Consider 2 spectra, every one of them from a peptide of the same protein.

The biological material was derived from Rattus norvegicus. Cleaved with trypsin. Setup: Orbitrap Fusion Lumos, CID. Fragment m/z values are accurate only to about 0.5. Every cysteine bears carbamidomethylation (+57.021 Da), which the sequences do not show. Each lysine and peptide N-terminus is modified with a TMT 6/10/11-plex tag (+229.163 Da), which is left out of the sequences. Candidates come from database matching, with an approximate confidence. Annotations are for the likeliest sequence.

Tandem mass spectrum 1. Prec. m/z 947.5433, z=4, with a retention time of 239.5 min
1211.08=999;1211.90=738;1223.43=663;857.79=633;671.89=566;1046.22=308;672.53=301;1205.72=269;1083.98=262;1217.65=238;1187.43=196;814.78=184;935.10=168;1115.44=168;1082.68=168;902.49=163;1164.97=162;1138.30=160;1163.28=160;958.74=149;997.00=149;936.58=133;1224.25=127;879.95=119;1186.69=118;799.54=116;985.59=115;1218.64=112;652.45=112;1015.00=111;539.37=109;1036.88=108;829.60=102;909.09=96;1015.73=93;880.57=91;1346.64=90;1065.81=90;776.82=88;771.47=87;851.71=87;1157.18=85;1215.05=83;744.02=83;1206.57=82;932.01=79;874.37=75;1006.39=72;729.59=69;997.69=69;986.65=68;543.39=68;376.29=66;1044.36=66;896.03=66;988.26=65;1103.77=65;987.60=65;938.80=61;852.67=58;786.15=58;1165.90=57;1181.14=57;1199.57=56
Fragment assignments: 376.29 y1 | 539.37 y2 | 543.39 b3 | 652.45 y3 | 671.89 y6++ | 729.59 y7++ | 744.02 y12+++ | 771.47 b5 | 786.15 y8++ | 799.54 y4 | 814.78 y14+++ | 829.60 y9++ | 857.79 y15+++ | 874.37 a6 | 896.03 y16+++ | 902.49 b6 | 935.10 b19+++ | 936.58 y11++ | 958.74 b13++ | 985.59 y5 | 986.65 y5 M+1 | 997.00 b20+++ | 1015.00 b14++ | 1044.36 y20+++ | 1046.22 b21+++ | 1065.81 b15++ | 1115.44 y12++ | 1138.30 b23+++ | 1163.28 y23+++ | 1164.97 y13++ | 1199.57 b9-H2O | 1217.65 b9 | 1218.64 b9 M+1 | 1223.43 b18++ | 1346.64 b10
Top hit: ALENNMSLDEIVKLTSIDKWFLYK
Match probability: 0.99

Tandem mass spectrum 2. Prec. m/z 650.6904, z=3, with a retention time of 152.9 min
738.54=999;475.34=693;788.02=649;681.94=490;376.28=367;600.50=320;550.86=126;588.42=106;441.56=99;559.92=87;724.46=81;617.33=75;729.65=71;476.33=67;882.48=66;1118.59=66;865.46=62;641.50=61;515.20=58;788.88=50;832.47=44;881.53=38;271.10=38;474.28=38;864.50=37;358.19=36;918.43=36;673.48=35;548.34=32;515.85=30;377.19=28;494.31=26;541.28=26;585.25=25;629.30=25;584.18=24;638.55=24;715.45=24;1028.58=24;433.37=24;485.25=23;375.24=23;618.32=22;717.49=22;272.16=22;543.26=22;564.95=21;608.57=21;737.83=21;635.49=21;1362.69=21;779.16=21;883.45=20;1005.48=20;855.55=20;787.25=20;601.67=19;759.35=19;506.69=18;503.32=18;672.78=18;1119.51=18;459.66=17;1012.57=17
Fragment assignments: 376.28 y1 | 377.19 y1 M+1 | 475.34 y2 | 476.33 y2 M+1 | 494.31 b7-H2O++ | 543.26 b3 | 550.86 b8-H2O++ | 559.92 b8++ | 588.42 y3 | 617.33 b9++ | 681.94 b10++ | 717.49 y4 | 738.54 b11++ | 788.02 b12++ | 832.47 y5 | 918.43 b6 | 1005.48 b7 | 1118.59 b8 | 1119.51 b8 M+1 | 1362.69 b10
Top hit: ALENNM[Oxidation]SLDEIVK
Match probability: 0.99

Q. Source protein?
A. Carbamoyl-phosphate synthase [ammonia], mitochondrial (Cps1, P07756).

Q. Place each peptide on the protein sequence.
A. ALENNMSLDEIVK (857-869), ALENNMSLDEIVKLTSIDKWFLYK (857-880).

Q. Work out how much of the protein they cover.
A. Sequence coverage: 24/1500 residues, 2%.